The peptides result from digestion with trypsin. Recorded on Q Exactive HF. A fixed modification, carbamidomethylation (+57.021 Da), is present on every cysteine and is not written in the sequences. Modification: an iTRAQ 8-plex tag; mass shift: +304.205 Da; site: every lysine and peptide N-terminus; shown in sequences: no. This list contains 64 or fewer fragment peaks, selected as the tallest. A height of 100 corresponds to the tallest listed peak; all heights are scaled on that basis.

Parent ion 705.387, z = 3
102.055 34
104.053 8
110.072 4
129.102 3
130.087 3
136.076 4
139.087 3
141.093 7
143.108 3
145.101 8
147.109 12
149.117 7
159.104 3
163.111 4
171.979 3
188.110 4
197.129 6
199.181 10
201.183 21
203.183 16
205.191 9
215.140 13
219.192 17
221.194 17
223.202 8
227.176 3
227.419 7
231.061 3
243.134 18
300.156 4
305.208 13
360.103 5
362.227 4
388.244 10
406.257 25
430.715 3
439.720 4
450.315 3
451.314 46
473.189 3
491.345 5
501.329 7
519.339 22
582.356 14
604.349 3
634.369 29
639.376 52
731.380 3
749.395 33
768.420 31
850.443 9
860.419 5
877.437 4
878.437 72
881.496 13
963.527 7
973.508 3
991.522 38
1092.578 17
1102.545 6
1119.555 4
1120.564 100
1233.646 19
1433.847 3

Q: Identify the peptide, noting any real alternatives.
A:
1. TLN(+0.98)DELEIIEGMK	99%

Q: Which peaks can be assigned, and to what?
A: y1 = 451.314, y2 = 582.356, y3 = 639.376, y4 = 768.420, y5 = 881.496, b1 = 406.257, b2 = 519.339, b3 = 634.369, b4 = 749.395, b5 = 878.437, b6 = 991.522, b7 = 1120.564, b8 = 1233.646, b2-H2O = 501.329, b4-H2O = 731.380, b5-H2O = 860.419, b6-H2O = 973.508, b7-H2O = 1102.545, a2 = 491.345, a5 = 850.443, a6 = 963.527, internal-II-CO = 199.181, internal-II = 227.176, internal-N(+0.98)D = 231.061, internal-EL = 243.134, internal-IEG = 300.156, internal-N(+0.98)DE = 360.103, internal-LN(+0.98)DE = 473.189, immonium E = 102.055, immonium M = 104.053

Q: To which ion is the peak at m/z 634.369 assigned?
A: m/z 634.369, ion b3, the first 3 residues (TLN), charge 1+.

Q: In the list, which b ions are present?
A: b1, b2, b3, b4, b5, b6, b7 and b8.

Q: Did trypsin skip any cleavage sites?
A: No.

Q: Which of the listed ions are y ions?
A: y1, y2, y3, y4 and y5.